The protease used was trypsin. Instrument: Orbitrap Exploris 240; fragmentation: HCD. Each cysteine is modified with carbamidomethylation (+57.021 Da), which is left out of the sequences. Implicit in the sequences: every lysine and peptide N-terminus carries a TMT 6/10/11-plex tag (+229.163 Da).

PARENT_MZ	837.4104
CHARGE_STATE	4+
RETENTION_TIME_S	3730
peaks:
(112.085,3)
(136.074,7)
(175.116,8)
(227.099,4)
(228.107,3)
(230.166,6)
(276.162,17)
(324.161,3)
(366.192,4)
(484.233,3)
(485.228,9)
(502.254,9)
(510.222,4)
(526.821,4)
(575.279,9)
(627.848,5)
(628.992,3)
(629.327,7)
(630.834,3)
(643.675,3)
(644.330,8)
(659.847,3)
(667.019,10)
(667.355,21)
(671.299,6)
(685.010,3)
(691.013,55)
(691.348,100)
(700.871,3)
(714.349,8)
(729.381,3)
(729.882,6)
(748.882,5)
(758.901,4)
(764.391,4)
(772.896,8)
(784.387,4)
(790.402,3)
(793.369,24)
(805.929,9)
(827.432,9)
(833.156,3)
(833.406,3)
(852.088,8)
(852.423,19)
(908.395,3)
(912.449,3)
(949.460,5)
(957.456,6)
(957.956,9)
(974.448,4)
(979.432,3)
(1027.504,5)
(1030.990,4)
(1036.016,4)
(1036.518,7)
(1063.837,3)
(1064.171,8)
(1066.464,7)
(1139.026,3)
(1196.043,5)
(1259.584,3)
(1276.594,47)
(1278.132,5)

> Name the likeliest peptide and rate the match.
ETDRLINSELGSPSRADPLSADYQPETR [almost certain]

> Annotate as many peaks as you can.
175.12 (y1), 276.16 (y2), 502.25 (y4), 793.37 (y6), 908.40 (y7), 979.43 (y8), 1066.46 (y9), 1276.59 (y11), 575.28 (b3), 366.19 (b4^2), 644.33 (b9^2), 700.87 (b10^2), 729.38 (b11^2), 772.90 (b12^2), 628.99 (b15^3), 1036.02 (b17^2), 691.01 (b17^3), 852.09 (b22^3), 485.23 (y4-NH3), 714.35 (b4-NH3), 827.43 (b5-NH3), 764.39 (b12-NH3^2), 1027.50 (b17-NH3^2), 833.16 (parent-NH3^4), 227.10 (internal PE), 484.23 (internal PLSAD), 112.09 (immonium R-NH3), 136.07 (immonium Y), 230.17 (intact tag), 629.33 (b15^3 iso1), 691.35 (b17^3 iso1), 833.41 (parent-NH3^4 iso1), 852.42 (b22^3 iso1), 1036.52 (b17^2 iso1)

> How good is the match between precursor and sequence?
m/z calculated: 837.4233. Resulting error: -15.4 ppm.

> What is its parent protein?
Heparan-alpha-glucosaminide N-acetyltransferase (Hgsnat, Q3UDW8), residues 227 to 254.